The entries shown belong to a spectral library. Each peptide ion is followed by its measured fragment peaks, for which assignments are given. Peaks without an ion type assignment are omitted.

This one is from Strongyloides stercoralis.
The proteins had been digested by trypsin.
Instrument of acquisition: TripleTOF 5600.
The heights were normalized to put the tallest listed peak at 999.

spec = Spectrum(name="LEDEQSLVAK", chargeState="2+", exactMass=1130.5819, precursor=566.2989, data=[(215.141,300,"a2"),(216.100,172,"int(QS)"),(218.150,101,"y2"),(243.136,203,"b2"),(317.220,66,"y3"),(345.140,57,"int(EQS)"),(358.162,52,"b3"),(373.137,41,"int(DEQ)"),(517.337,129,"y5"),(557.791,35,"parent-NH3++"),(645.394,121,"y6"),(774.436,155,"y7"),(889.467,999,"y8"),(1000.495,49,"y9-H2O"),(1018.497,194,"y9"),(1131.594,487,"parent")])
Certainty: 99%

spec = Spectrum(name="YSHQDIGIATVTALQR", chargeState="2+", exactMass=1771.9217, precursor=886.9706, data=[(370.150,133,"b3-H2O"),(388.163,196,"b3"),(516.223,210,"b4"),(588.350,193,"y5"),(631.246,296,"b5"),(687.419,120,"y6"),(744.339,388,"b6"),(761.924,640,"y14++"),(788.463,147,"y7"),(859.500,548,"y8"),(972.602,157,"y9"),(1029.612,999,"y10"),(1142.686,117,"y11"),(1257.730,597,"y12"),(1385.770,280,"y13")])
Certainty: 99%